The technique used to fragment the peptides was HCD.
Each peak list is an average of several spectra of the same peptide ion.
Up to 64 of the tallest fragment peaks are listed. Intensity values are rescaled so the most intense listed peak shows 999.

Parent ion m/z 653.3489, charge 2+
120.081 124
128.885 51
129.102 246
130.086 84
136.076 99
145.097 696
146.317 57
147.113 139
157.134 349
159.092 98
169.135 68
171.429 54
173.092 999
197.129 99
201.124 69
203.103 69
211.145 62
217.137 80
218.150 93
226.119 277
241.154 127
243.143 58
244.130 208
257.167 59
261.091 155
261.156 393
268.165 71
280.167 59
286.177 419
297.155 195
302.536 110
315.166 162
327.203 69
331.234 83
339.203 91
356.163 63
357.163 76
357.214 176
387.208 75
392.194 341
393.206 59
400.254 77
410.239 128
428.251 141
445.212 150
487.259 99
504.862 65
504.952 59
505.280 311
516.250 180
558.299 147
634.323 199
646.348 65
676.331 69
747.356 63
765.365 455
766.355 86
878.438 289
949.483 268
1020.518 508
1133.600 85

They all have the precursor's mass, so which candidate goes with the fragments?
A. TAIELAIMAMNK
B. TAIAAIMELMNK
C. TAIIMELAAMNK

B, TAIAAIMELMNK.

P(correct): 0.99
Peak identities: b2 173.09; a2 145.10; y9 1020.52; y6 765.37; b3 286.18; y2 261.16; y3 392.19; y4 505.28; y7 878.44; y8 949.48; y1-H2O 129.10; y2-NH3 244.13; y5 634.32; b4 357.21; int ME 261.09; int AIME 445.21; y10-H2O++ 558.30; b5 428.25; y1 147.11; b5-H2O 410.24; int IMEL 487.26; b4-H2O 339.20; y10 1133.60; y1-NH3 130.09; a5 400.25; int AAIM 387.21; b3-H2O 268.17; int AIAA 327.20; y6-H2O 747.36; y2-H2O 243.14